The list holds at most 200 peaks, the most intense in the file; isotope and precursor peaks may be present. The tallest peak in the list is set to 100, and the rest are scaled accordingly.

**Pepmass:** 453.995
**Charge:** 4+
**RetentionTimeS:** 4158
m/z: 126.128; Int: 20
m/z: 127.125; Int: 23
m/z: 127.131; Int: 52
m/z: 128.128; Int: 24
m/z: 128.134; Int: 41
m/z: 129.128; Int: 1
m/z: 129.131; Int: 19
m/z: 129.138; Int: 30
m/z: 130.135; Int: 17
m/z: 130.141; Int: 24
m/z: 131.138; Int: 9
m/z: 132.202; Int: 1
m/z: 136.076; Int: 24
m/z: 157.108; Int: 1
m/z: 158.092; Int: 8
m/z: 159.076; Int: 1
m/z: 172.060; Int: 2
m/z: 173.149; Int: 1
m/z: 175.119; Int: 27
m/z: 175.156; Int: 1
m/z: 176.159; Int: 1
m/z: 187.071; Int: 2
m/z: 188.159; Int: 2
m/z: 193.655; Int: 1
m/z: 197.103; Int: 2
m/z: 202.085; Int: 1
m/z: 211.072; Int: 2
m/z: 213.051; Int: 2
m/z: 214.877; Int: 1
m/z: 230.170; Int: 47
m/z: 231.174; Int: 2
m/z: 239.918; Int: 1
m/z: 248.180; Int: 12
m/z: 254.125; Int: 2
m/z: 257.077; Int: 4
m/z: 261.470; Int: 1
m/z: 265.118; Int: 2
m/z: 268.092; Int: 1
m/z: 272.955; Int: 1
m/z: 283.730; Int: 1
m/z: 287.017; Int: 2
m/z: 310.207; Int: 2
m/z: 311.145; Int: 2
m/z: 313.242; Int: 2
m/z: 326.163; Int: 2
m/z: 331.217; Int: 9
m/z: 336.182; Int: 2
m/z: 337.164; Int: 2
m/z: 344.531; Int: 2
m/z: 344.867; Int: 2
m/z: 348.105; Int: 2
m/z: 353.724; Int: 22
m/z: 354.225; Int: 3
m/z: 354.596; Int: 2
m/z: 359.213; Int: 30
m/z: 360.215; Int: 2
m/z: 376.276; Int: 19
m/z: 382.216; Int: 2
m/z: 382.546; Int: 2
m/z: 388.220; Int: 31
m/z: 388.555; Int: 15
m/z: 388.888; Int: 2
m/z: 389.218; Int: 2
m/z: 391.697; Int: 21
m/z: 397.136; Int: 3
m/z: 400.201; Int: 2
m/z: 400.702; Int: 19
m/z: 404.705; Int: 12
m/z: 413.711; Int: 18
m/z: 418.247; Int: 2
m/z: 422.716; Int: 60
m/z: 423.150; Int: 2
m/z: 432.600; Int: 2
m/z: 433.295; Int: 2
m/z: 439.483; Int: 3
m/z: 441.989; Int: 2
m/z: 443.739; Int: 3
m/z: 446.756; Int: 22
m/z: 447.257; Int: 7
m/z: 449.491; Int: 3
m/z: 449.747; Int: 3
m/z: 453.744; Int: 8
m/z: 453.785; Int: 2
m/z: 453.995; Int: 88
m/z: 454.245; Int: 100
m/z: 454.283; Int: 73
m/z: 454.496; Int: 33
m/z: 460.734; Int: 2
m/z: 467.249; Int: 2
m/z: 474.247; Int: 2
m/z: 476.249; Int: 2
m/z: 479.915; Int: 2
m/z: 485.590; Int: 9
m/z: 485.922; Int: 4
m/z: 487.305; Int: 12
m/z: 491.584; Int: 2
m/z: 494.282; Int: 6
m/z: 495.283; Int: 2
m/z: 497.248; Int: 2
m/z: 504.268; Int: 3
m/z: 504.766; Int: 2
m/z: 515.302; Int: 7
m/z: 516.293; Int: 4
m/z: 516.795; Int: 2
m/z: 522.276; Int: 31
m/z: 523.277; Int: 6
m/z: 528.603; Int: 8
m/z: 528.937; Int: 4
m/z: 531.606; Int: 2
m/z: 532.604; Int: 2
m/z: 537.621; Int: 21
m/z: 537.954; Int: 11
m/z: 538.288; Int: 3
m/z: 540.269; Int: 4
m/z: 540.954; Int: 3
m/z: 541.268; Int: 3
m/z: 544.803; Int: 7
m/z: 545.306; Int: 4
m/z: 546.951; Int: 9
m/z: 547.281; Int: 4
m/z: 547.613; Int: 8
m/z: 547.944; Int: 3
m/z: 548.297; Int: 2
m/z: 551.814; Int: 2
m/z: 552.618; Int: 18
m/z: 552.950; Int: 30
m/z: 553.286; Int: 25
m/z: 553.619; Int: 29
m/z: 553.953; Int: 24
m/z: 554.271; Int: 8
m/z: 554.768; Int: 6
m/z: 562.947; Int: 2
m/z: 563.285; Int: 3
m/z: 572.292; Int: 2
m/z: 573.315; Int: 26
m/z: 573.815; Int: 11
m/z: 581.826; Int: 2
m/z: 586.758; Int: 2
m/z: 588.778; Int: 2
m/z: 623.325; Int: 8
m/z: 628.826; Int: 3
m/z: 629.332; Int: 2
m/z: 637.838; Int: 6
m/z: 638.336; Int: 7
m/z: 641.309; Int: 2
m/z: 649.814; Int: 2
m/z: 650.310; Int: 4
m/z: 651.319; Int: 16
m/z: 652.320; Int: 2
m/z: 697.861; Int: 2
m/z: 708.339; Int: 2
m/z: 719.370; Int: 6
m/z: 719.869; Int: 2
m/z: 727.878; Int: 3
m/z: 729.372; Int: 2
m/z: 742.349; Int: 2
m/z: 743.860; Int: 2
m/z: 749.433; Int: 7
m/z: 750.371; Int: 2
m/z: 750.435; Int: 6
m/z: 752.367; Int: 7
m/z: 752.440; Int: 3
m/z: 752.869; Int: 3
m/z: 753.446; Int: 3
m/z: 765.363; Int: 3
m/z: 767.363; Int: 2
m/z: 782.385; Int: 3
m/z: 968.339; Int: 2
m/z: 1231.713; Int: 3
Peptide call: [+229.1629]-EYEGGRGESSK[+229.1629]R, 0.99
Molecular formula: C70[13C]8H127N21[15N]2O26 | Intensity explained: 60% | Backbone bonds with an ion: 10 of 11 | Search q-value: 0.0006 | Taxon: Homo sapiens | Residues the ladder does not order: S10-K11
Peak labels: 175.12 y1, 310.21 y3^2+, 353.72 y4^2+, 418.25 y5^2+, 446.76 y6^2+, 581.83 y9^2+, 388.22 y9^3+, 727.88 y11^2+, 485.59 y11^3+, 359.21 b1, 522.28 b2, 651.32 b3, 708.34 b4, 765.36 b5, 554.27 b8^2+, 546.95 b11^3+, 157.11 y1-H2O, 158.09 y1-NH3, 516.29 y7-NH3^2+, 544.80 y8-NH3^2+, 573.32 y9-NH3^2+, 637.84 y10-NH3^2+, 719.37 y11-NH3^2+, 504.27 b2-H2O, 588.78 b9-H2O^2+, 331.22 a1, 494.28 a2, 623.33 a3, 449.49 parent-H2O^4+, 454.00 parent^4+, 159.08 int EG-CO, 187.07 int EG, 136.08 imm Y, 230.17 cleaved tag, 126.13 reporter, 127.13 reporter, 127.13 reporter, 128.13 reporter, 128.13 reporter, 129.13 reporter, 129.13 reporter, 129.14 reporter, 130.14 reporter, 130.14 reporter, 131.14 reporter, 231.17 cleaved tag 13C, 354.23 y4^2+ 13C, 360.22 b1 13C, 388.56 y9^3+ 13C, 388.89 y9^3+ 13C2, 447.26 y6^2+ 13C, 454.25 parent^4+ 13C, 454.50 parent^4+ 13C2, 485.92 y11^3+ 13C, 495.28 a2 13C, 516.80 y7-NH3^2+ 13C, 523.28 b2 13C, 545.31 y8-NH3^2+ 13C, 547.28 b11^3+ 13C, 554.77 b8^2+ 13C, 573.82 y9-NH3^2+ 13C, 638.34 y10-NH3^2+ 13C, 652.32 b3 13C, 719.87 y11-NH3^2+ 13C

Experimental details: The sample originates from Homo sapiens. Conditions of this sample: material: lung tissue; clinical group: never-smoker lung adenocarcinoma without EGFR or ALK alteration; extract: tryptic peptides, high-pH reversed-phase fraction, global proteome; fraction: 22. The proteins underwent trypsin digestion. Acquisition: HCD on Q Exactive.